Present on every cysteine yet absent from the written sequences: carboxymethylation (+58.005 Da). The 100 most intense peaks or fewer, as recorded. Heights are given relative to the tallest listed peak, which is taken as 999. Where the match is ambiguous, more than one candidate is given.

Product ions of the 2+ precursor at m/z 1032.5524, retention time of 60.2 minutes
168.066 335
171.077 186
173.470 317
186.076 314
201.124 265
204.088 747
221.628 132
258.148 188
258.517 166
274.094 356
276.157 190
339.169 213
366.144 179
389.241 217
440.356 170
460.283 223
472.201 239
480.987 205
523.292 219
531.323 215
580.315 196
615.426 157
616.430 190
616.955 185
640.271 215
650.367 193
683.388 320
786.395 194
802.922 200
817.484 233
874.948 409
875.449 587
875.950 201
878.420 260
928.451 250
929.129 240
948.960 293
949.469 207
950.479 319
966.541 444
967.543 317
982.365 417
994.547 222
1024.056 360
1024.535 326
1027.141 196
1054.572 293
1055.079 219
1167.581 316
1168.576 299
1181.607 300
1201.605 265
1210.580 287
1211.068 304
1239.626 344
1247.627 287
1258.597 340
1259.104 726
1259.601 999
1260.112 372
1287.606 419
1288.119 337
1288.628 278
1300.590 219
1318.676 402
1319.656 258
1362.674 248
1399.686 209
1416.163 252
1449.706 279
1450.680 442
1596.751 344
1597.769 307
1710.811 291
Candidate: KLLLFSDGNSQGTTAAAIEK (confidence 90%)
Chemical formula: C90H150N24O31; Calculated monoisotopic mass: 2063.0899 Da; Precursor mass error: +0.2 ppm; Cleavages seen: 8 of 19; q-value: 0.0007; Stretches of unproven order: K1-L4, G8-A15, E19-K20
Matched peaks: 276.157 = y2+, 389.241 = y3+, 460.283 = y4+, 531.323 = y5+, 1247.627 = y13+, 1362.674 = y14+, 1449.706 = y15+, 1596.751 = y16+, 615.426 = b5+, 817.484 = b7+, 802.922 = b16++, 258.148 = y2-H2O+, 1024.056 = p-NH3++

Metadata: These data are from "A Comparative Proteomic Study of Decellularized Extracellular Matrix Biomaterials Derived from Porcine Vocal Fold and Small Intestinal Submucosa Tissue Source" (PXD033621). The origin of the sample is Sus scrofa. Recorded for this sample: material: vocal fold; treatment: decellularized. The proteins were cleaved with trypsin. The peptides were measured on Orbitrap Fusion.